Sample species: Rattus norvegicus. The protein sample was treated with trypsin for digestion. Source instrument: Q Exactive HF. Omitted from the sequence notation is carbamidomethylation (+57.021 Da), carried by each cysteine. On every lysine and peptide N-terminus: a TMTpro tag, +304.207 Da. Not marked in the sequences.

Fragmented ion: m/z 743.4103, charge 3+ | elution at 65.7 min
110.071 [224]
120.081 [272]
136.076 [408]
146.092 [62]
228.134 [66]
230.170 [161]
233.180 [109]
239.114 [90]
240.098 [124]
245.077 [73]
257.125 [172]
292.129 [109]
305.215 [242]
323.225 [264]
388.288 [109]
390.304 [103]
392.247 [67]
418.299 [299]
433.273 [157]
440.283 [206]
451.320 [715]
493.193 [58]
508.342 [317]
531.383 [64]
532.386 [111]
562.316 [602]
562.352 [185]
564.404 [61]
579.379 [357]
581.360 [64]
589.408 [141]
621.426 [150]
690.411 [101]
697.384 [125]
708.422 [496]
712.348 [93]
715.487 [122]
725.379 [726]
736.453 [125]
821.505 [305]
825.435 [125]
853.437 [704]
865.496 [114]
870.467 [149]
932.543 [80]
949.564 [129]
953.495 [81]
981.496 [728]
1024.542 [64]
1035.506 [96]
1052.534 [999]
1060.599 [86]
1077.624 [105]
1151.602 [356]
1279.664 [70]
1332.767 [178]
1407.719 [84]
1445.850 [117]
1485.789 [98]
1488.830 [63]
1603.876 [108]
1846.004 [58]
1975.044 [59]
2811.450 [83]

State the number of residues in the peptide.
Peptide length = 13 residues.

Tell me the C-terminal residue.
Lysine (K).

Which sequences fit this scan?
QEYQQAVQQLEQK, 0.99

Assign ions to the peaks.
451.320 -> y1+, 579.379 -> y2+, 708.422 -> y3+, 821.505 -> y4+, 949.564 -> y5+, 1077.624 -> y6+, 433.273 -> b1+, 562.316 -> b2+, 725.379 -> b3+, 853.437 -> b4+, 981.496 -> b5+, 1052.534 -> b6+, 1151.602 -> b7+, 1279.664 -> b8+, 1407.719 -> b9+, 562.352 -> y2-NH3+, 690.411 -> y3-H2O+, 932.543 -> y5-NH3+, 1060.599 -> y6-NH3+, 1035.506 -> b6-NH3+, 697.384 -> a3+, 953.495 -> a5+, 1024.542 -> a6+, 228.134 -> internal-VQ, 257.125 -> internal-QQ, 292.129 -> internal-YQ, 136.076 -> imm. Y, 305.215 -> cleaved tag

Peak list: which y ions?
y1, y2, y3, y4, y5 and y6.